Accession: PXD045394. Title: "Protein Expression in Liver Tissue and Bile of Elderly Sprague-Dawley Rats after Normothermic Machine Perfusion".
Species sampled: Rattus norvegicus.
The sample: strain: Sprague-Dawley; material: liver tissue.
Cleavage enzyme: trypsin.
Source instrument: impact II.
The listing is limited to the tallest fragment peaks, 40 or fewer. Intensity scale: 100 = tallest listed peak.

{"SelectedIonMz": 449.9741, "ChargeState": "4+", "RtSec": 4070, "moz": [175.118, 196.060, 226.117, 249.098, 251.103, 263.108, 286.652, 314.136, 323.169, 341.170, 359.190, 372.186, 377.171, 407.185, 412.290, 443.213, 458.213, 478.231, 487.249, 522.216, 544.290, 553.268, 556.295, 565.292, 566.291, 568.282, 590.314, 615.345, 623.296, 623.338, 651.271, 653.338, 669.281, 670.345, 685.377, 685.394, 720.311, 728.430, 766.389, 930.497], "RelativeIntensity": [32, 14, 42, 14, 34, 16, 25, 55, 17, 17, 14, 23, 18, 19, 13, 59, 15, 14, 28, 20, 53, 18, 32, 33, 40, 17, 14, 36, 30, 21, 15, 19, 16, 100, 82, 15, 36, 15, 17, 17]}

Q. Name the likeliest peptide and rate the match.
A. FDYKDPTFLNLMHR
Assignment confidence: 0.99

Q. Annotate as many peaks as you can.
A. y5 at 670.35, y3 at 443.21, int(DPT) at 314.14, y1 at 175.12, y4 at 556.30, int(DYKD) at 522.22, y6-NH3 at 766.39, y7 at 930.50, b5 at 669.28, b2 at 263.11, b5-H2O at 651.27
Looks chimeric with: HTHPVLYLFYEDIKENPK/5 at m/z 449.43, with y4 at 487.25, y5 at 615.35, b6 at 685.38, y6 at 728.43